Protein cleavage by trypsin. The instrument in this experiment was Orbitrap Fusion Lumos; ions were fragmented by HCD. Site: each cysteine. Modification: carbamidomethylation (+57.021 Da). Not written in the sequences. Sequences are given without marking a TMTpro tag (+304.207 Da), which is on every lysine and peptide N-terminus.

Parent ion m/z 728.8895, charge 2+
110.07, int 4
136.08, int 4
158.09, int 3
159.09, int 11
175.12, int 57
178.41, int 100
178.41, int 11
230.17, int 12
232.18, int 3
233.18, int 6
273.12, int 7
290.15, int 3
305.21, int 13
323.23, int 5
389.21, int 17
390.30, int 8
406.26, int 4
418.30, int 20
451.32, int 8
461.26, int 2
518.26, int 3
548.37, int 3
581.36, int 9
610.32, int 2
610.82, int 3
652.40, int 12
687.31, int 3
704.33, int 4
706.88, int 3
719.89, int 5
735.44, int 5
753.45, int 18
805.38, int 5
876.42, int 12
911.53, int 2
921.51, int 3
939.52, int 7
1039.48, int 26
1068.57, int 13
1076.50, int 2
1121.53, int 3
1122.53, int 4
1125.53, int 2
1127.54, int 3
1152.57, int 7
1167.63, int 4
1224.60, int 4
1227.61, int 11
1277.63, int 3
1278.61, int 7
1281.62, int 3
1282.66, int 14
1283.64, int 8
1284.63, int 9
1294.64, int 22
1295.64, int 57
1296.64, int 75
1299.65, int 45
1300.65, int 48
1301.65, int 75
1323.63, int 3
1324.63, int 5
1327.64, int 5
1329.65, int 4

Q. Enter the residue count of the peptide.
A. Residue count: 9.

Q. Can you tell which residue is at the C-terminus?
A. The residue is arginine (R).

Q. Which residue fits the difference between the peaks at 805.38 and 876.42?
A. The spacing comes out at 71.04. That corresponds to alanine (A), residue mass 71.04.

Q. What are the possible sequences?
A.
#1 LYATWEVDR - 0.99

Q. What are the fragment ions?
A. 175.12 y1 | 1039.48 y8 | 418.30 b1 | 753.45 b4 | 389.21 y3 | 1282.66 b8 | 1068.57 b6 | 305.21 tag ion | 876.42 y7 | 652.40 b3 | 159.09 W immonium | 581.36 b2 | 390.30 a1 | 939.52 b5 | 273.12 y2-NH3 | 805.38 y6 | 735.44 b4-H2O | 719.89 p-H2O(2+) | 1167.63 b7 | 704.33 y5 | 136.08 Y immonium | 158.09 y1-NH3 | 921.51 b5-H2O | 518.26 y4 | 290.15 y2 | 687.31 y5-NH3 | 911.53 a5

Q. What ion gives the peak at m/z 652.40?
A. What appears at m/z 652.40 is b3, namely the first 3 residues (LYA), charge 1+.